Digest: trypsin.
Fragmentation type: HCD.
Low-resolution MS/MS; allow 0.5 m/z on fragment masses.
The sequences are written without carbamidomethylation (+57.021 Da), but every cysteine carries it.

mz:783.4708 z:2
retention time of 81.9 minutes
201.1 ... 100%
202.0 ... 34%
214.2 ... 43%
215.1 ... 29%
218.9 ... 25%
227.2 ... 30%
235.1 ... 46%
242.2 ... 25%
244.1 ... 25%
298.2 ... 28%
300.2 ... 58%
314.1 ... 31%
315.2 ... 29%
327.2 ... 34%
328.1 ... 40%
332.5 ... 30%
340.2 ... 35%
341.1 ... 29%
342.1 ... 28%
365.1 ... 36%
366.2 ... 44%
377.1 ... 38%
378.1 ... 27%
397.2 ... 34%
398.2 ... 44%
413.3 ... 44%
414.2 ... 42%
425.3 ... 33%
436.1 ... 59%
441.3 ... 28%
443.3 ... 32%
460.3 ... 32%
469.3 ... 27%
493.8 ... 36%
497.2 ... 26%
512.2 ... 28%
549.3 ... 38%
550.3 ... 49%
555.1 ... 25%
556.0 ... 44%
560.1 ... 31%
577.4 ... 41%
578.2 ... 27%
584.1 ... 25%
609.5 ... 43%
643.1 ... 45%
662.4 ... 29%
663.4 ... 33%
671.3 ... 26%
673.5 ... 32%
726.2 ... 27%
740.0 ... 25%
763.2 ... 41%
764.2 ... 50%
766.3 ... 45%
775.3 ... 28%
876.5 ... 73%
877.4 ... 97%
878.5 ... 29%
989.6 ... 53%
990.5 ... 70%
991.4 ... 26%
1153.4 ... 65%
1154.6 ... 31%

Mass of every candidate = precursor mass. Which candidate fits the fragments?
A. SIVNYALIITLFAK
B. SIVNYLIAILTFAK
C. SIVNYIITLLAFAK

SIVNYIITLLAFAK, choice C.

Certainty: 0.99
Assignments: 201.1 is b2, 300.2 is b3, 365.1 is y3, 397.2 is b4-17, 436.1 is y4, 549.3 is y5, 577.4 is b5, 662.4 is y6, 740.0 is y13^2, 876.5 is y8, 989.6 is y9